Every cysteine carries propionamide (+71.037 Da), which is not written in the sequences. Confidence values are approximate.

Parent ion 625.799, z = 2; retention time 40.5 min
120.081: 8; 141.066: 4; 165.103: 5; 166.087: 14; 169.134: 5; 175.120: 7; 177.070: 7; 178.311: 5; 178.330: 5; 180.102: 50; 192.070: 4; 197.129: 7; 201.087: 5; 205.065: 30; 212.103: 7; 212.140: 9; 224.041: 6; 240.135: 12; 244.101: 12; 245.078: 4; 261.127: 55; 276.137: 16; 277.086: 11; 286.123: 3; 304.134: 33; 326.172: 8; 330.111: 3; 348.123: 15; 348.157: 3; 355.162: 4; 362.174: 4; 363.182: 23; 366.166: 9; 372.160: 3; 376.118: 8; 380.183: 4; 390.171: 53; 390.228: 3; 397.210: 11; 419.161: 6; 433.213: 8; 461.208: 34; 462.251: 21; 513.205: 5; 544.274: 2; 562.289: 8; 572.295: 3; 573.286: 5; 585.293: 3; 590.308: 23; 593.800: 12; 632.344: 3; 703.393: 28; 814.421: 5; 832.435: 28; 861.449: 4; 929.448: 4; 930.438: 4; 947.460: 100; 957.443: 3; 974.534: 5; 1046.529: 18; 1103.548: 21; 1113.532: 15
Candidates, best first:
#1 M[Oxidation]GVDELQVGMR, probability 99%
Chemical formula: C50H87N15O18S2
Cleavages seen: 9 of 10
Precursor neutral mass: 1249.583 Da
Order not fixed by the main ion series: G9-M10
Fragment ions: 947.46 is y8, 304.13 is b3, 205.07 is b2, 703.39 is y6, 832.44 is y7, 363.18 is y3, 590.31 is y5, 462.25 is y4, 1103.55 is y10, 1046.53 is y9, 276.14 is a3, 593.80 is p-64^2+, 240.14 is b3-64, 177.07 is a2, 175.12 is y1, 419.16 is b4, 814.42 is y7-18, 573.29 is y5-17, 929.45 is y8-18, 245.08 is int(DE), 355.16 is b4-64, 930.44 is y8-17, 141.07 is b2-64, 286.12 is b3-18

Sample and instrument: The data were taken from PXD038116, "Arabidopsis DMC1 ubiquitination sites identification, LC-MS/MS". Sample details: organism: Arabidopsis thaliana; material: recombinant DMC1 protein purified from Escherichia coli; treatment: in vitro ubiquitination assay. Digestion protease: trypsin. The peptides were measured on Orbitrap Fusion Lumos.